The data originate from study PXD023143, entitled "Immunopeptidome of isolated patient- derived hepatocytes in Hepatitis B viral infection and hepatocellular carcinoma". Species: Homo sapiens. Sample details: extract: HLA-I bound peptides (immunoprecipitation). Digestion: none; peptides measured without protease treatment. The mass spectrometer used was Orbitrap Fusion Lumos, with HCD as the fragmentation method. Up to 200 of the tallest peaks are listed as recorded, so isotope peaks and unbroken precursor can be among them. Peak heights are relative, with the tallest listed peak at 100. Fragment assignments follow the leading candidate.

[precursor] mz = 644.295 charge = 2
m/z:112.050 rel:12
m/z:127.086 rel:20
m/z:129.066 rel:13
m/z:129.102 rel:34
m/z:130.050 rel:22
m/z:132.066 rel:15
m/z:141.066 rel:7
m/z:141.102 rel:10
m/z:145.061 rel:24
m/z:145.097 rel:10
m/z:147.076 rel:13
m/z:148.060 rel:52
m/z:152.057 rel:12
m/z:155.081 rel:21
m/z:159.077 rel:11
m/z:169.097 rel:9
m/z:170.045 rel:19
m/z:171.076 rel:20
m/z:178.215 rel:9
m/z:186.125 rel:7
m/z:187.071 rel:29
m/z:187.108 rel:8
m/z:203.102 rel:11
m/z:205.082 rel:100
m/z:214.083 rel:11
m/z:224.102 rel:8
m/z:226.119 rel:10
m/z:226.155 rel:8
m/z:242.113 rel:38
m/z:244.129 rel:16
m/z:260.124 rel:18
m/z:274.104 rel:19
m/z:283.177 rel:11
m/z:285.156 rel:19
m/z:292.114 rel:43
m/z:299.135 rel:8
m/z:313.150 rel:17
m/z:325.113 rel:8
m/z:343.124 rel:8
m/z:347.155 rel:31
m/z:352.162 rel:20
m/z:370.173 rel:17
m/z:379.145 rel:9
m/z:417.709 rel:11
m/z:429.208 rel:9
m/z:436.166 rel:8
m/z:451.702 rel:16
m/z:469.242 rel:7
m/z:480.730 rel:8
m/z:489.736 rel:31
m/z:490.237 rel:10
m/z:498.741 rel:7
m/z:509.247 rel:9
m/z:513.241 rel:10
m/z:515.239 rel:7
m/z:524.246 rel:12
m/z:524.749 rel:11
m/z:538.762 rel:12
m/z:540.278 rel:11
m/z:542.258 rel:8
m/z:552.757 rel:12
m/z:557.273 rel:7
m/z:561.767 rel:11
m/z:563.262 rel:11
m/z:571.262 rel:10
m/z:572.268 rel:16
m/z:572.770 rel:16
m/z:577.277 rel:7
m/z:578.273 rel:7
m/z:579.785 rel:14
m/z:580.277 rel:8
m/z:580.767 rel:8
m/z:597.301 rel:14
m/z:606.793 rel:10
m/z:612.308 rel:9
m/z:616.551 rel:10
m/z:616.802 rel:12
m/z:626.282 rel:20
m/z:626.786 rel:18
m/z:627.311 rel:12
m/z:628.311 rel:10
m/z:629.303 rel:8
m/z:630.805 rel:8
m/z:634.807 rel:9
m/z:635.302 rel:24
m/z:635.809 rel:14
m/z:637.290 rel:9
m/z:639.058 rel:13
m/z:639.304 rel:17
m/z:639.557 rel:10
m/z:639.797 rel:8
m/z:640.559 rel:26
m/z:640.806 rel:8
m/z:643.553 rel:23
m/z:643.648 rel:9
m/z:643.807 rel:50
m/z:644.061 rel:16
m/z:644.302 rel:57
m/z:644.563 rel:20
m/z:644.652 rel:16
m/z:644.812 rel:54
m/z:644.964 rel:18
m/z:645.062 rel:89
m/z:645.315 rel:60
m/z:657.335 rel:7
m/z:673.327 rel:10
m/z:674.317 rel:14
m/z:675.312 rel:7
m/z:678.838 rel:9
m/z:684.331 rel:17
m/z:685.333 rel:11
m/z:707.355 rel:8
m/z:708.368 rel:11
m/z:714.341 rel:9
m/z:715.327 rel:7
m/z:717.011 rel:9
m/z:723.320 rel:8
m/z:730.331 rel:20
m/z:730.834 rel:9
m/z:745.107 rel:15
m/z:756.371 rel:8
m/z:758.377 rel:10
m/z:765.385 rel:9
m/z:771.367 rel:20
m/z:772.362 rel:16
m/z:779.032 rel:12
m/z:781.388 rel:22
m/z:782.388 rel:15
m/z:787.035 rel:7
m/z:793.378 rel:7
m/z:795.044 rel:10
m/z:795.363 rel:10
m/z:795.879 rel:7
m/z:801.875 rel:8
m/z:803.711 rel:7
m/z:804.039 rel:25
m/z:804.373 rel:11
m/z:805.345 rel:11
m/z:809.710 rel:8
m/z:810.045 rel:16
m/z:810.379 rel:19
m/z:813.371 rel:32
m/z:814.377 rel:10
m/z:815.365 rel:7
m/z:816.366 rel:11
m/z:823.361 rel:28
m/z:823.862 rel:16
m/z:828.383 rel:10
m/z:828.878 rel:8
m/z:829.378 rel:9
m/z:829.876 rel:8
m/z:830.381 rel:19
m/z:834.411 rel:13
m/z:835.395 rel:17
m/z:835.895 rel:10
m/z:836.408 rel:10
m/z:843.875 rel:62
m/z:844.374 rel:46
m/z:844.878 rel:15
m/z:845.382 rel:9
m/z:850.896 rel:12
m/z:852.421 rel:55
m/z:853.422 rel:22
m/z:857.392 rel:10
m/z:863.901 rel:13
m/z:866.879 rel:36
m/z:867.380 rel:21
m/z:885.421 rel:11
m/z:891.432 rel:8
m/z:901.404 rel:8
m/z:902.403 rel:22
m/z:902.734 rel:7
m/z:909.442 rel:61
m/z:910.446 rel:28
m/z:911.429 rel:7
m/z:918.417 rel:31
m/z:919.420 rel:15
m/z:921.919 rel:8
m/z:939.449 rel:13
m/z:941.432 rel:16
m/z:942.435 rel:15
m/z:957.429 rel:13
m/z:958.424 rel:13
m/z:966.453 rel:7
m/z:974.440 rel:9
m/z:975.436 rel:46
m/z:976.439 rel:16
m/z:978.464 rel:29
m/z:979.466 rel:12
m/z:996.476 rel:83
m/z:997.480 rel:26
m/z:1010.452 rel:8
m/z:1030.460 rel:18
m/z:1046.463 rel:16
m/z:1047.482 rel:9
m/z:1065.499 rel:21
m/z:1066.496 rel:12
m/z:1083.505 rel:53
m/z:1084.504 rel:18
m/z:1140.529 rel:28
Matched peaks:
m/z 127.086: a2
m/z 130.050: y1-18
m/z 148.060: y1
m/z 155.081: b2
m/z 224.102: b3-18
m/z 226.119: internal PGA
m/z 242.113: b3
m/z 274.104: y3-18
m/z 285.156: a4
m/z 292.114: y3
m/z 313.150: b4
m/z 352.162: b5-18
m/z 370.173: b5
m/z 436.166: y5
m/z 469.242: b6
m/z 627.311: b8
m/z 781.388: b10
m/z 782.388: b10 M+1
m/z 834.411: b11-18
m/z 852.421: b11
m/z 853.422: b11 M+1
m/z 918.417: y11
m/z 919.420: y11 M+1
m/z 939.449: b12
m/z 957.429: y12-18
m/z 958.424: y12-18 M+1
m/z 975.436: y12
m/z 976.439: y12 M+1
m/z 978.464: b13-18
m/z 979.466: b13-18 M+1
m/z 996.476: b13
m/z 997.480: b13 M+1
m/z 1140.529: b15
Best hit: GPSAGVTGPGASGGSE, probability 0.55 / GPSAGVTGPGASGSGE, probability 0.45
Neutral mass: 1286.575 Da